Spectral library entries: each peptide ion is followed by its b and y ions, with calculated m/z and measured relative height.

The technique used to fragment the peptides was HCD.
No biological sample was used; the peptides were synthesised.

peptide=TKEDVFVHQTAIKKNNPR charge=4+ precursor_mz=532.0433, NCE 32
175.119|63 y1
230.150|349 b2
272.172|111 y2
314.680|190 y5++
359.193|111 b3
378.727|143 y6++
386.215|159 y3
435.269|48 y7++
436.249|365 y11+++
469.272|95 y12+++
470.788|63 y8++
474.219|63 b4
478.745|79 b8++
500.258|413 y4
518.295|254 y13+++
521.312|333 y9++
542.638|32 b14+++
542.775|48 b9++
551.318|317 y14+++
573.288|63 b5
585.341|349 y10++
589.660|270 y15+++
593.299|32 b10++
628.353|317 y5
628.817|48 b11++
632.674|1000 y16+++
653.871|667 y11++
675.373|95 y17+++
685.359|32 b12++
703.405|270 y12++
720.356|79 b6
756.448|111 y6
776.939|302 y13++
819.425|79 b7
826.473|63 y14++
869.532|32 y7
883.987|32 y15++
940.569|32 y8
956.484|16 b8
1041.616|48 y9

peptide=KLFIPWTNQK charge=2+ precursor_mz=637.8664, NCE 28
147.113|30 y1
242.186|80 b2
275.171|20 y2
387.201|20 y6++
389.214|40 y3
389.255|60 b3
490.262|70 y4
502.339|300 b4
676.341|40 y5
773.394|1000 y6
785.471|10 b6
886.478|130 y7
1000.561|20 b8
1033.547|270 y8
1128.620|20 b9
1146.631|120 y9

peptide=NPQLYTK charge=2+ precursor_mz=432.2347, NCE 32
147.113|600 y1
212.103|90 b2
248.160|900 y2
340.162|90 b3
375.213|1000 y6++
411.224|560 y3
453.246|30 b4
524.308|820 y4
616.309|20 b5
652.366|330 y5
749.419|150 y6

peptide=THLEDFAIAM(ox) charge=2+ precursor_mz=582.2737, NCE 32
166.053|1000 y1
237.090|970 y2
239.114|220 b2
350.174|60 y3
352.198|150 b3
481.241|90 b4
596.267|160 b5
743.336|290 b6
814.373|890 b7
927.457|230 b8
998.494|70 b9

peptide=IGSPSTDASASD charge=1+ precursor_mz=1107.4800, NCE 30
171.113|40 b2
221.077|90 y2
258.145|130 b3
355.198|80 b4
442.230|100 b5
543.277|80 b6
565.210|50 y6
658.304|300 b7
666.258|150 y7
729.341|290 b8
816.373|140 b9
850.342|1000 y9
887.411|200 b10
937.375|150 y10

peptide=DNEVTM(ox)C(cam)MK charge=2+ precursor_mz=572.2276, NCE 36
147.113|200 y1
230.077|900 b2
278.153|150 y2
343.637|40 y5++
359.120|420 b3
438.184|560 y3
585.219|230 y4
686.267|1000 y5
785.335|330 y6
914.378|140 y7

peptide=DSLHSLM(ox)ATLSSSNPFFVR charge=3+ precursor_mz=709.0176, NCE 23
175.119|95 y1
274.187|84 y2
333.192|221 y5++
390.214|53 y6++
400.684|53 b7++
421.256|74 y3
433.730|32 y7++
436.203|95 b8++
453.209|11 b4
477.246|42 y8++
486.726|495 b9++
520.762|147 y9++
543.268|253 b10++
568.324|84 y4
577.304|63 y10++
586.784|432 b11++
627.828|21 y11++
630.300|42 b12++
653.325|32 b6
663.346|11 y12++
665.377|1000 y5
730.838|84 b14++
779.420|400 y6
800.361|105 b7
866.452|432 y7
871.398|126 b8
926.433|32 b17++
953.484|411 y8
972.445|316 b9
1005.509|84 y18++
1040.516|726 y9
1085.530|158 b10
1153.600|116 y10
1172.562|63 b11
1346.626|11 b13
1460.669|32 b14

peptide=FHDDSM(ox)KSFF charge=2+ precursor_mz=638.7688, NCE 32
166.086|150 y1
285.135|1000 b2
313.155|210 y2
400.162|260 b3
439.179|30 b7++
482.695|180 b8++
515.188|70 b4
528.282|90 y4
556.229|90 b9++
565.235|320 y9++
602.221|80 b5
749.256|140 b6
762.349|30 y6
877.376|130 y7
964.383|40 b8
992.403|150 y8